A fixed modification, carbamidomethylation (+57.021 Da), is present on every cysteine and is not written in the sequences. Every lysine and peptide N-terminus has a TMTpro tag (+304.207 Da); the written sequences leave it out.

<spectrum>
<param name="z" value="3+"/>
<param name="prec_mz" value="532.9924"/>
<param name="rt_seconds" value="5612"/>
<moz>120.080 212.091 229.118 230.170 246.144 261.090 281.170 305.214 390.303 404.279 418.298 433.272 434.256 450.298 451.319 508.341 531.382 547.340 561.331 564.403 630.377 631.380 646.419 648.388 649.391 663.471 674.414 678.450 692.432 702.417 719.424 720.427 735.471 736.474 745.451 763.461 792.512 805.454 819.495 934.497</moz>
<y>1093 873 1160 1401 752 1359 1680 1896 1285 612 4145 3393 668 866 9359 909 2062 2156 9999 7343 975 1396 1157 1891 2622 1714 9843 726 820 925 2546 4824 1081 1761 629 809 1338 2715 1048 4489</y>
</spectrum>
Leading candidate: QQLMEVLK
Probability correct: 99%
Monoisotopic mass: 1595.9566 Da
Bonds covered: 7 of 7
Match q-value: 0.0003
Species: Mus musculus
Precursor neutral mass: 1595.955 Da
Order not shown by the fragments: none
Assignments: 229.118 int(EV) | 261.090 int(ME) | 305.214 tag ion | 433.272 b1 | 451.319 y1 | 561.331 b2 | 564.403 y2 | 646.419 a3 | 663.471 y3 | 674.414 b3 | 792.512 y4 | 805.454 b4 | 934.497 b5

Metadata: organism=Mus musculus. Experimental condition: material: chondrocytes; extract: total protein (unenriched); fraction: 01. Enzyme used for proteolysis: trypsin. Which instrument? Orbitrap Fusion Lumos.